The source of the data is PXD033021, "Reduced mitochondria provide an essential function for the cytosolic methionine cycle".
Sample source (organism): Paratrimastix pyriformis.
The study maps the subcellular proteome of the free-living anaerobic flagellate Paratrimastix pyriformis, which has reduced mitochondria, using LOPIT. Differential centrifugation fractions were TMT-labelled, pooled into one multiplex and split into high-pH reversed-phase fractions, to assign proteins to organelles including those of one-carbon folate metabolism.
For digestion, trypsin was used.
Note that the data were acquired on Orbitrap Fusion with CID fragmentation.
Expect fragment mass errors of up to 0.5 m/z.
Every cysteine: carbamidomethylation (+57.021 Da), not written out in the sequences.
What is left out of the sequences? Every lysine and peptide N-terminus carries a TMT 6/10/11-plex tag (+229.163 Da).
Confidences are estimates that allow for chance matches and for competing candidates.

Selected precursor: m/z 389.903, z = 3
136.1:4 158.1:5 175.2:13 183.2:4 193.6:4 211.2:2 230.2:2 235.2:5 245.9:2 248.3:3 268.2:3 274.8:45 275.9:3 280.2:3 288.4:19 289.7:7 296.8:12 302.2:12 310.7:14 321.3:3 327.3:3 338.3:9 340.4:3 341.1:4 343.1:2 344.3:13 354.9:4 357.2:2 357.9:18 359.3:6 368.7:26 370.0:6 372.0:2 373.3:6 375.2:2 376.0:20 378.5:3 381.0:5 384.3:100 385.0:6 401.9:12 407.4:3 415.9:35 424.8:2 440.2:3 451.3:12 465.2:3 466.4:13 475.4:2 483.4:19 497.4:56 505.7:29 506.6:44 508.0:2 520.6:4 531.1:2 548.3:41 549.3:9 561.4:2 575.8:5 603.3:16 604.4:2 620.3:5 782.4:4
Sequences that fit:
1) RPHPLYR - 0.99
PTMs: only the fixed ones | Formula: C51[13C]4H87N16[15N]O11 | Calculated mass: 1166.6876 Da | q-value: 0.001 | Protein: Adenylate kinase 7 (PAPYR_3531, A0ABQ8UMS1) | Position in protein: 137-143 | Taxon: Paratrimastix pyriformis | Residues whose order the peaks leave open: R1-P2
Fragment annotation: 384.3 -> p-H2O^3, 497.4 -> b6^2, 274.8 -> y4^2, 548.3 -> y4, 415.9 -> b5^2, 483.4 -> b2, 310.7 -> b3^2, 175.2 -> y1, 466.4 -> b2-NH3, 451.3 -> y3, 338.3 -> y2, 549.3 -> y4 M+1, 359.3 -> b4^2, 136.1 -> imm Y